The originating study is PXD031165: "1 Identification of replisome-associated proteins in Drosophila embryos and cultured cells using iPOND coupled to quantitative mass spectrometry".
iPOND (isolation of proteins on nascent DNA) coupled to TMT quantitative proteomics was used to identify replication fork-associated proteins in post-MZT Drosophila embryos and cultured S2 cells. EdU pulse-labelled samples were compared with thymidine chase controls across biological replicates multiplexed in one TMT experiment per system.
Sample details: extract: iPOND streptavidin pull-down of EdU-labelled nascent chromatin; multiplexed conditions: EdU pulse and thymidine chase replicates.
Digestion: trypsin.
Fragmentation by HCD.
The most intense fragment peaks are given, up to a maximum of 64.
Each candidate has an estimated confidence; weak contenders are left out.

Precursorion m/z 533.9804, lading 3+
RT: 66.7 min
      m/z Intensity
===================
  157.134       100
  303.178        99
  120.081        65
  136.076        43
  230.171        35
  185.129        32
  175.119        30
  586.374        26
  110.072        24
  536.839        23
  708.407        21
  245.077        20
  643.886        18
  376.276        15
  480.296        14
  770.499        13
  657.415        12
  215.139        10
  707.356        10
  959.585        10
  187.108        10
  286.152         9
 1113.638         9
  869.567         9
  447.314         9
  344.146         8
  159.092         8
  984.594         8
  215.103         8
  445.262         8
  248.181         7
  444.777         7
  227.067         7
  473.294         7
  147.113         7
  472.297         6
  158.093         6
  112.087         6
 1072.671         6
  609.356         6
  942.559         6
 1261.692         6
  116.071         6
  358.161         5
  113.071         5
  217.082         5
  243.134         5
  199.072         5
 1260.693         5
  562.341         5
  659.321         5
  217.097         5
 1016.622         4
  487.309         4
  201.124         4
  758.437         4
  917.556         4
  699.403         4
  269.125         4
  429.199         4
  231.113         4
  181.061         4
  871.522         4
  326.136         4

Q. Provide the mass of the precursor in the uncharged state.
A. 1598.919 Da [(m/z − 1.00728) × 3].

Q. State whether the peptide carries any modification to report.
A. Yes, it is modified: a TMT 6/10/11-plex tag on K9.

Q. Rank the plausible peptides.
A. ALEDVLALK[TMT6plex]DQR (very strong)

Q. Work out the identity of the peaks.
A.
- a2, 157.134
- y2, 303.178
- cleaved tag, 230.171
- b2, 185.129
- y1, 175.119
- y8 2+, 586.374
- y7 2+, 536.839
- y10 2+, 708.407
- internal ED, 245.077
- y9 2+, 643.886
- y6 2+, 480.296
- internal ALK[TMT6plex]D, 657.415
- internal LE-CO, 215.139
- y6, 959.585
- internal DV-CO, 187.108
- y2-NH3, 286.152
- internal EDV, 344.146
- internal DV, 215.103
- y5 2+, 444.777
- internal ED-H2O, 227.067
- internal K[TMT6plex]D, 473.294
- y1-NH3, 158.093
- Imm-R-NH3, 112.087
- y7, 1072.671
- y6-NH3, 942.559
- internal LED, 358.161
- internal ED-CO, 217.082
- internal LE, 243.134
- y4-NH3, 758.437
- y10-H2O 2+, 699.403
- b4, 429.199
- y5-NH3, 871.522
- internal EDV-H2O, 326.136

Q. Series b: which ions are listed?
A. b2 and b4.

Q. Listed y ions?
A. y1, y2, y5, y6, y7, y8, y9 and y10.

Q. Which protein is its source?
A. LD45152p (Sf3b2, Q9VQK7), residues 65 to 76.